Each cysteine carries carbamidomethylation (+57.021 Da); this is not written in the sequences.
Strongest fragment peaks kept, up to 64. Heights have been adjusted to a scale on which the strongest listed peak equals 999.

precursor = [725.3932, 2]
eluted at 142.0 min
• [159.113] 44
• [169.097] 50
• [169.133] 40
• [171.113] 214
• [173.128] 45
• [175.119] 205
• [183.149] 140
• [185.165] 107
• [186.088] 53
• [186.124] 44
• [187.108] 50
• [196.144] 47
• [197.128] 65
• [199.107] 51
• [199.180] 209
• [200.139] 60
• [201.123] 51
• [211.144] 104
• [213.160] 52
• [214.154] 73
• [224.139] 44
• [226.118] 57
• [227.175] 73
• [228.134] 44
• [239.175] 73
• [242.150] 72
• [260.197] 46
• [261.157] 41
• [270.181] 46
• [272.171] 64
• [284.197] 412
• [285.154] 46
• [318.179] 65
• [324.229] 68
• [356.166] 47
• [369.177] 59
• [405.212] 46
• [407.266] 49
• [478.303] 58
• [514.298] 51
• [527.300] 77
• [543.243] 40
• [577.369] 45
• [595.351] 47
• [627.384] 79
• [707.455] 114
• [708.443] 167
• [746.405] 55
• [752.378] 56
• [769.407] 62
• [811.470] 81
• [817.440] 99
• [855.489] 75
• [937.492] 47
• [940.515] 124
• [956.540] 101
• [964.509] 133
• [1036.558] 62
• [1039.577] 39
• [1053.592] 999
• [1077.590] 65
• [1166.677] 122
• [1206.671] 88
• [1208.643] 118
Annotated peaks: y1 = 175.119; y6 = 746.405; y7 = 817.440; y8 = 964.509; y9 = 1077.590; y10 = 1208.643; b2 = 242.150; b2-H2O = 224.139; b3-NH3 = 356.166; a2 = 214.154
Rank 1: QLMLFAEEILSR
P(correct): 0.99
Other possibilities: none found
Mass error: +1.5 ppm; Cleavages seen: 6 of 11; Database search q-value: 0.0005; Protein: Phosphomannomutase (cpsG, Q1LJT7); Protein positions: 261-272; Species: Cupriavidus metallidurans; Neutral mass: 1448.772 Da; Order not fixed by the main ion series: Q1-L2, E7-S11

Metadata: Sample: Cupriavidus metallidurans CH34. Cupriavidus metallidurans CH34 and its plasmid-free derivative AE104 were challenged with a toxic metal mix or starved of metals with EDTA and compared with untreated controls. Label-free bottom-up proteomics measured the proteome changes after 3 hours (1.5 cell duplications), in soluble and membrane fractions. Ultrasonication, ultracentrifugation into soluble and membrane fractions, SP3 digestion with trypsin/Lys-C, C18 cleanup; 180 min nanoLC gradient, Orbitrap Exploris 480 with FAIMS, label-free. Experimental condition: medium: Tris-buffered mineral salt medium with sodium gluconate. The digestion used trypsin. Mass spectrometer Orbitrap Exploris 480, fragmentation HCD.